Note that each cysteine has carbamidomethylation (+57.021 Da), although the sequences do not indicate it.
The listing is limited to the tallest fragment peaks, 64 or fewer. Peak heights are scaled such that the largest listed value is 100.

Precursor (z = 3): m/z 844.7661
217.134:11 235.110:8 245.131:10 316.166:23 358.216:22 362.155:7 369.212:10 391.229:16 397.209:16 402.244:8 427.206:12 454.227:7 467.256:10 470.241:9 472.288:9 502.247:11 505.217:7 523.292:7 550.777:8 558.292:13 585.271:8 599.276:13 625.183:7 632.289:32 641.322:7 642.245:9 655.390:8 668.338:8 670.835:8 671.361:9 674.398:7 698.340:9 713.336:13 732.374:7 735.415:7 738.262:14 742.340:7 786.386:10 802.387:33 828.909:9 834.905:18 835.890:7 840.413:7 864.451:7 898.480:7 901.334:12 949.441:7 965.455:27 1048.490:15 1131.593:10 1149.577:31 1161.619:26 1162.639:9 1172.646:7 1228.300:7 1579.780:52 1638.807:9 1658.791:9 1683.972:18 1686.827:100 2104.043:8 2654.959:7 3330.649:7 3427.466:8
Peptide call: LMLAAGGPLEPFWALYAVHNQPH (fairly confident)
Modifications: none
Matched intensity: 34%
Bond coverage: 9 of 22
Protein: Sulfite oxidase, mitochondrial (Suox, Q8R086)
Position in protein: 126-148
Observed mass: 2531.276 Da
Cleavage: one end was not made by the enzyme
Fragment ions: a2 (217.134), b2 (245.131), int MLA (316.166), b3 (358.216), int GPLE (397.209), int PFWA (502.247), y5 (632.289), y11++ (668.338), y7 (802.387), y8 (965.455), b21-H2O++ (1131.593), y10 (1149.577), y13 (1579.780), y19 (2104.043)

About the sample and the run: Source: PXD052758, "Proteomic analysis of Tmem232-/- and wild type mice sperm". Sample: Mus musculus. Recorded for this sample: material: sperm from caudal epididymis; time: 8 weeks old; multiplexed genotypes: Tmem232 knockout and wild type. The proteins underwent trypsin digestion. What were the spectra measured on? timsTOF Pro. Note that fragments of known charge are reported as if singly charged.